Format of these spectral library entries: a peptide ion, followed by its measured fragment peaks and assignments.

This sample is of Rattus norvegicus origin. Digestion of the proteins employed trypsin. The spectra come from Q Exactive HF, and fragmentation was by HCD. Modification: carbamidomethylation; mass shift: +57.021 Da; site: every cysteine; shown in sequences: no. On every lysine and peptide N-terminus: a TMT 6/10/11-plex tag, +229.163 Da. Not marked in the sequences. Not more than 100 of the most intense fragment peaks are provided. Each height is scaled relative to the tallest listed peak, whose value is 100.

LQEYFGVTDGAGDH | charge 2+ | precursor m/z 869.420
102.055=5% [imm E]
110.072=30% [imm H]
112.087=6%
120.081=9% [imm F]
136.076=8% [imm Y]
156.077=67% [y1]
158.093=5%
159.092=14%
173.150=4%
175.119=55%
175.156=5%
176.160=7%
188.160=5%
230.171=71% [cleaved tag]
230.197=4%
248.182=8%
257.160=11%
271.104=15% [y2]
274.187=6%
286.141=4%
289.162=12%
289.208=6%
304.286=6%
304.323=4%
315.260=9% [a1]
316.128=5%
317.203=19%
328.125=20% [y3]
329.241=9%
343.254=18% [b1]
356.227=5%
373.257=17%
376.277=15%
399.165=5% [y4]
412.199=5%
417.263=5%
438.175=6% [y5-H2O]
444.303=9%
445.258=13%
447.311=6%
456.185=30% [y5]
457.298=38%
471.313=6% [b2]
488.303=5%
542.286=4%
559.320=39%
560.288=100%
571.212=14% [y6]
600.358=16% [b3]
631.357=4%
659.360=20%
672.263=10% [y7]
688.365=8%
716.378=12%
720.428=4%
738.435=23%
763.428=13% [b4]
820.461=4%
828.351=6% [y9]
834.437=5%
835.458=4%
841.483=28%
846.437=5%
847.918=5%
851.462=8%
852.454=8%
854.454=4%
855.477=6%
859.948=13%
860.432=35%
861.448=8%
863.446=32%
863.811=4%
874.437=8%
910.483=15% [b5]
967.508=16% [b6]
1021.526=8%
1049.516=13%
1066.571=18% [b7]
1078.541=23%
1167.634=7% [b8]
1177.602=54%
1180.578=7%
1226.141=5%
1226.661=6%
1235.587=4%
1282.656=18% [b9]
1292.627=9%
1294.686=10%
1339.658=4% [b10]
1364.640=17%
1420.685=6%
1449.814=4%
1463.695=9%
1507.726=13%
1562.750=11%
1578.761=11%
1579.762=32%
1580.762=37%
1582.770=43% [b13]
Posterior probability: 99%

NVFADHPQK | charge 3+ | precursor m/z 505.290
101.071=5% [imm Q]
102.055=5%
110.072=100% [imm H]
112.088=5%
115.087=5%
120.081=9% [imm F]
133.044=3%
136.076=14%
156.078=3%
158.092=6%
167.056=4%
173.151=3%
175.119=30%
175.157=3%
176.161=4%
188.161=3%
225.099=4%
226.121=4% [int(PQ)]
230.171=65% [cleaved tag]
248.181=76%
292.684=7% [y3-NH3(2+)]
299.064=3%
301.061=4%
301.198=37% [y3(2+)]
304.300=3%
315.261=5%
322.191=4%
343.255=22%
344.216=5% [b1]
347.170=4%
350.207=3%
359.212=8%
360.727=3%
376.276=76% [y1]
387.729=3%
416.270=3%
418.999=5%
433.301=3%
434.243=4%
443.292=10%
457.237=8% [b6(2+)]
459.277=3%
460.267=3%
465.795=3%
468.804=4%
472.777=3%
473.322=4%
474.240=5%
475.344=5%
478.329=5%
480.317=3%
487.309=47% [y2-NH3]
491.301=3%
491.806=7%
499.290=6% [prec-H2O(3+)]
499.617=5% [prec-NH3(3+)]
514.092=4%
514.337=4%
517.333=3%
522.282=3%
527.651=6%
533.260=7%
536.987=4%
558.364=7%
562.340=6%
570.367=3%
570.605=18%
570.855=16%
575.359=4%
590.350=9% [b3]
592.868=7%
593.117=17%
593.367=15%
600.383=3%
601.388=44% [y3]
603.404=3%
634.354=3%
637.301=5%
640.917=4%
661.390=6% [b4]
678.402=4%
678.864=7%
680.376=7%
690.342=3%
699.402=3%
707.763=4%
708.094=6%
708.431=11%
721.415=7% [y4-NH3]
722.431=4%
736.440=3%
738.113=6%
776.415=56% [b5]
779.449=4%
850.485=4%
851.492=11%
852.492=11%
854.519=6%
885.488=4%
913.474=7% [b6]
Posterior probability: 95%

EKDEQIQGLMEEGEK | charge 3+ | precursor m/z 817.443
101.072=16% [imm Q]
102.055=9% [imm E]
104.053=11% [imm M]
110.072=21%
120.081=24%
136.076=10%
175.120=9%
230.115=15%
230.171=51% [cleaved tag]
248.181=28%
261.092=8% [int(ME)]
304.305=12%
376.276=93% [y1]
407.694=14%
408.196=15%
416.253=39% [b3(2+)]
468.237=7%
480.780=20% [b4(2+)]
481.223=9%
481.728=10%
482.231=10%
501.279=9%
505.321=12% [y2]
517.249=11%
530.807=11%
539.340=100%
544.302=8%
544.805=57% [b5(2+)]
549.289=7%
562.341=53% [y3]
587.350=19%
601.345=43% [b6(2+)]
651.377=21%
664.873=7%
665.376=67% [b7(2+)]
666.073=11%
666.364=14%
670.381=76%
673.360=8%
686.581=10%
686.835=11%
691.088=11%
691.383=48% [y4]
693.886=80% [b8(2+)]
733.108=8%
736.435=23%
737.606=11%
738.378=8%
750.429=78% [b9(2+)]
769.868=7%
772.399=9%
783.465=34%
785.479=8%
786.392=15%
790.404=13%
790.627=12%
796.074=8%
800.424=11%
802.420=10% [y5-H2O]
803.412=7%
811.439=23% [prec-H2O(3+)]
811.765=47% [prec-NH3(3+)]
813.422=9%
814.382=8%
820.426=59% [y5]
880.473=29% [b11(2+)]
887.426=19%
911.530=8%
915.100=10%
931.489=8%
944.990=17% [b12(2+)]
945.503=19%
951.467=63% [y6]
960.523=8%
963.787=8%
964.133=10%
968.469=9%
982.803=12%
1016.508=8%
1025.817=13%
1032.493=8%
1033.486=10%
1037.510=12%
1038.218=8%
1038.525=33%
1053.829=15%
1064.550=12% [y7]
1065.539=10%
1088.602=15% [b5]
1110.528=8%
1112.555=8%
1121.571=47% [y8]
1138.088=7%
1146.599=19%
1147.098=35%
1148.085=31%
1201.683=13% [b6]
1232.609=9% [y9-NH3]
1249.639=16% [y9]
1329.749=9% [b7]
Posterior probability: 98%